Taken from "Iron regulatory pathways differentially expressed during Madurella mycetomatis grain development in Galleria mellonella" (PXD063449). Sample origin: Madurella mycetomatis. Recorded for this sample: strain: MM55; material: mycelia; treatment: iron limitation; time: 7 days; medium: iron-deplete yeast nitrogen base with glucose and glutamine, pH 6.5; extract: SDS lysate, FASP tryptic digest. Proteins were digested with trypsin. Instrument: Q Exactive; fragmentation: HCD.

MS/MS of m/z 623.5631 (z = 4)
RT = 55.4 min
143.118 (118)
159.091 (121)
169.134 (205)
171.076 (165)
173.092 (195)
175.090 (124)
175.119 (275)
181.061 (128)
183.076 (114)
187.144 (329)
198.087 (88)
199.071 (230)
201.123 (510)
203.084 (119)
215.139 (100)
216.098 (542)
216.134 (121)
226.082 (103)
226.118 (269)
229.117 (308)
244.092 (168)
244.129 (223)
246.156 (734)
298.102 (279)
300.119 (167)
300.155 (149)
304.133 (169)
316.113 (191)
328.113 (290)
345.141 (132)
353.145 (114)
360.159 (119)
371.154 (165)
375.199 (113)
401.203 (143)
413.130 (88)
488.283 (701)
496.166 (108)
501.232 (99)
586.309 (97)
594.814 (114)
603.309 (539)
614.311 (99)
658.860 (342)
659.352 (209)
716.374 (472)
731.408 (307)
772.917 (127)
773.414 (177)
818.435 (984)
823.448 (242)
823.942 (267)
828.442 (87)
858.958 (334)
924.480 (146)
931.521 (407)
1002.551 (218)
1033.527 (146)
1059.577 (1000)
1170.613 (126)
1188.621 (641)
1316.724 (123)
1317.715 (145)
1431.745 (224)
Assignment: TNEADLMATIDKEGAISKDLEAR
Assignment confidence: 99%
Mods: none
Formula: C103H175N29O40S
Calculated mass: 2490.2272 Da
Mass error: -1.6 ppm
Protein: ATP synthase subunit alpha (MMYC01_208904, A0A175VRU2)
Organism: Madurella mycetomatis
Neutral mass: 2490.223 Da
Order not fixed by the main ion series: T1-N2, A4-L6
Assignments:
* 173.092 = internal-AT
* 175.090 = internal-MA-CO
* 175.119 = y1
* 187.144 = internal-TI-CO
* 198.087 = b2-H2O
* 199.071 = b2-NH3
* 201.123 = internal-IS
* 203.084 = internal-MA
* 215.139 = internal-TI
* 216.098 = b2
* 216.134 = internal-SK
* 226.082 = internal-NE-H2O
* 229.117 = internal-DL
* 244.092 = internal-NE
* 244.129 = internal-DK
* 246.156 = y2
* 298.102 = internal-EAD-H2O
* 300.155 = internal-ADL
* 304.133 = internal-MAT
* 316.113 = internal-EAD
* 328.113 = b3-NH3
* 345.141 = b3
* 360.159 = internal-DLM
* 375.199 = y3
* 401.203 = internal-ATID
* 488.283 = y4
* 594.814 = y11++
* 603.309 = y5
* 658.860 = y12++
* 716.374 = y13++
* 731.408 = y6
* 772.917 = y14++
* 773.414 = y14++ iso1
* 818.435 = y7
* 823.448 = y15++
* 823.942 = y15++ iso1
* 858.958 = y16++
* 924.480 = y17++
* 931.521 = y8
* 1002.551 = y9
* 1059.577 = y10
* 1170.613 = y11-H2O
* 1188.621 = y11
* 1316.724 = y12
* 1431.745 = y13